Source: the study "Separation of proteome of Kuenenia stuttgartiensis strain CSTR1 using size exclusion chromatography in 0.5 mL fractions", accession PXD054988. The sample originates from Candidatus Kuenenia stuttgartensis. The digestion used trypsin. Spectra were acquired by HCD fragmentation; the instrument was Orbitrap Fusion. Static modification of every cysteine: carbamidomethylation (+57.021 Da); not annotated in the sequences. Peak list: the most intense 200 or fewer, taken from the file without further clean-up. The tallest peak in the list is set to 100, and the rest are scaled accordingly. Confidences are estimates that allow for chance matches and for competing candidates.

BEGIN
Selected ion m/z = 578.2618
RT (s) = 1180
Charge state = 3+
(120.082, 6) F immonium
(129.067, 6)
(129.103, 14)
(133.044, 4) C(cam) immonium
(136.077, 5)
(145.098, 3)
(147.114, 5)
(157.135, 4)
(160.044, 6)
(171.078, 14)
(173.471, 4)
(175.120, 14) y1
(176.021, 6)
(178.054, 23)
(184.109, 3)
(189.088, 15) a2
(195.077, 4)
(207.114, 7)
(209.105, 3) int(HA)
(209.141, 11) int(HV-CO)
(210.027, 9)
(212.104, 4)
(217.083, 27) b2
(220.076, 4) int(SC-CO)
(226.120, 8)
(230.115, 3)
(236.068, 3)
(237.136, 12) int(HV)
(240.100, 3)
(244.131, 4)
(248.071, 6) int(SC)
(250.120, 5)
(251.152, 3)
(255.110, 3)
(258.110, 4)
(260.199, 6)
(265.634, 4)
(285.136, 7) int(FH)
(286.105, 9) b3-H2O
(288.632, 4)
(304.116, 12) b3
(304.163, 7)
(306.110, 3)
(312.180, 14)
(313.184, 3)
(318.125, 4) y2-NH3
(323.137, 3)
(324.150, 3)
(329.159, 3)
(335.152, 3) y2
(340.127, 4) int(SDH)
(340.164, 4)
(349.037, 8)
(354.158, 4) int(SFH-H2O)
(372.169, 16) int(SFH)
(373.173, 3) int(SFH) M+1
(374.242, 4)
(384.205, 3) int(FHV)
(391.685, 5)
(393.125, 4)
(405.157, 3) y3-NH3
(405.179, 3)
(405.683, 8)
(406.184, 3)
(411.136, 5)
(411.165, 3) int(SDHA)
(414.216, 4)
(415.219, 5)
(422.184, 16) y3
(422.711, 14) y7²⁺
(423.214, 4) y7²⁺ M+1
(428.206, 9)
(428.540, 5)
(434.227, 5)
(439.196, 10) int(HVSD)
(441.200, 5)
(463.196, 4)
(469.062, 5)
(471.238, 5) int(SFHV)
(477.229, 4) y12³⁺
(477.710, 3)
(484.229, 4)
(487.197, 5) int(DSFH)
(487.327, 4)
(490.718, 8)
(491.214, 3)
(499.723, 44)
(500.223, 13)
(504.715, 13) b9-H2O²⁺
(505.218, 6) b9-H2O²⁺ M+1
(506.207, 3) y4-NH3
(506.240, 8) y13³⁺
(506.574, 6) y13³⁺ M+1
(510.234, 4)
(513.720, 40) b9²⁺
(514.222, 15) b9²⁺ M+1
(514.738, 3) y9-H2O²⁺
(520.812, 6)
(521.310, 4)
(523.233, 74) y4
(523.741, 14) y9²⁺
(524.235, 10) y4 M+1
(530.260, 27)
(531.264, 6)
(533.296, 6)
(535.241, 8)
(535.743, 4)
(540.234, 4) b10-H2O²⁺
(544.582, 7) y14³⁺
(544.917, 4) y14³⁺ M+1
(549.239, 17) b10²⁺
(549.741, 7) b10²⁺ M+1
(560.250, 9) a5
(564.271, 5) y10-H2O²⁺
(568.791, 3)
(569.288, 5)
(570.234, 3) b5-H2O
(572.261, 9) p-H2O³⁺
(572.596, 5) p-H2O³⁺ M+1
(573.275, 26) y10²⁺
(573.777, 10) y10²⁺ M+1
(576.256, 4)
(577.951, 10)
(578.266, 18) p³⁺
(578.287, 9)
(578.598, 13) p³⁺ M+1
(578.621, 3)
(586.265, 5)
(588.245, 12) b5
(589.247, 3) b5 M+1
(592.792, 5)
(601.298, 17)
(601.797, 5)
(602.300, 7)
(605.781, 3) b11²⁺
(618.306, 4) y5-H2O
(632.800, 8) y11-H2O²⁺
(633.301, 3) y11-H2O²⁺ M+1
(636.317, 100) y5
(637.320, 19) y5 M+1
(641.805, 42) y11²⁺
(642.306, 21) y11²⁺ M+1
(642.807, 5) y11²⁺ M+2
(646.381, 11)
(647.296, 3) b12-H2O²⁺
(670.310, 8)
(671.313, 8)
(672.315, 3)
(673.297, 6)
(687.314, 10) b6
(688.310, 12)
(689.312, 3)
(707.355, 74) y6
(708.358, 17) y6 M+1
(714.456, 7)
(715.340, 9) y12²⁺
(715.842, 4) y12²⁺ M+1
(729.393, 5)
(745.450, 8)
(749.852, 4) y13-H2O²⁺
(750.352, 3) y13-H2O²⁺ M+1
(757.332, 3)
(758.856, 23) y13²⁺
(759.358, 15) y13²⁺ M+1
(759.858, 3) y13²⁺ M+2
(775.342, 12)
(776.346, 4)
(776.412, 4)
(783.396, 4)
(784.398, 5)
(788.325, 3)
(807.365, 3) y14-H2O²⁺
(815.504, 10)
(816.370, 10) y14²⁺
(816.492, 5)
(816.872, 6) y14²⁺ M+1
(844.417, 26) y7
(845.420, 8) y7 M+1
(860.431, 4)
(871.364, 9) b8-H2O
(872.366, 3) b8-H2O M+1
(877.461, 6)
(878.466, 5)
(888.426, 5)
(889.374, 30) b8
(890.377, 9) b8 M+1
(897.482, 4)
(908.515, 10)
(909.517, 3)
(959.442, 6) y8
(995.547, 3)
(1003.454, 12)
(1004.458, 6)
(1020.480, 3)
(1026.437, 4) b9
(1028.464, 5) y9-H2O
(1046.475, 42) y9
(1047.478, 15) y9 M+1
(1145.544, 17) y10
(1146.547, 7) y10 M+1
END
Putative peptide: TDSFHVSDHALTSCR (confident, 99%)
PTMs: only the fixed ones | Elemental formula: C71H109N23O26S | Theoretical neutral mass: 1731.7635 Da | Error: +0.1 ppm | Matched intensity: 62% | Backbone bonds with an ion: 14 of 14 | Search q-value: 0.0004 | From protein: DNA topoisomerase 1 (topA, Q1PYZ6) | Precursor neutral mass: 1731.764 Da | Residues whose order the peaks leave open: none